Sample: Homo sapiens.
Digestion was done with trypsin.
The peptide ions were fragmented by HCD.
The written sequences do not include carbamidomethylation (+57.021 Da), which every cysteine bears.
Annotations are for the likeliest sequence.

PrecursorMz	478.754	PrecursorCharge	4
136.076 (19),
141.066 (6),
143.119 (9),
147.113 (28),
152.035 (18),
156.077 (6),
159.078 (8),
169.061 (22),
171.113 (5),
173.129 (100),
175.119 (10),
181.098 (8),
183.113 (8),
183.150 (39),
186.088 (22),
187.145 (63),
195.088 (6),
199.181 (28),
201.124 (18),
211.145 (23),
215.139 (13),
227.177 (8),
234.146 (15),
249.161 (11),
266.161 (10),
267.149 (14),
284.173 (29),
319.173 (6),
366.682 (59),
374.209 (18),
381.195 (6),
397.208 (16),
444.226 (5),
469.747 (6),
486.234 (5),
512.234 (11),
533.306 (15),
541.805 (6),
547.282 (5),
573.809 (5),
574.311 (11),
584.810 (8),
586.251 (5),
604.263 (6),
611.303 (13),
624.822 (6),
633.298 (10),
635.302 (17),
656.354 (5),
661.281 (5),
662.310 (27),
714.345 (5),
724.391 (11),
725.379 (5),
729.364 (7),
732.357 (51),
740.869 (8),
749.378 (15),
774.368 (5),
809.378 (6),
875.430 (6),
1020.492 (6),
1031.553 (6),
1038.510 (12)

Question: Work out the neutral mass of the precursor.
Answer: First m/z − 1.00728, then × 4: 1910.987 Da.

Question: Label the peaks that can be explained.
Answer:
147.113,y1
234.146,y2
397.208,y3
512.234,y4
611.303,y5
724.391,y6
1031.553,y9
584.810,y10^2+
749.378,y13^2+
201.124,b2
740.869,y13-NH3^2+
183.113,b2-H2O
173.129,a2
136.076,Y immonium

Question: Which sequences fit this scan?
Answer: SLTLNTNHGHILVDYSK
Est. probability: 0.99
Competing matches: none close

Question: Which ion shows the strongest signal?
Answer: It is a2 at m/z 173.129: the first 2 residues (SL), charge 1+, minus CO.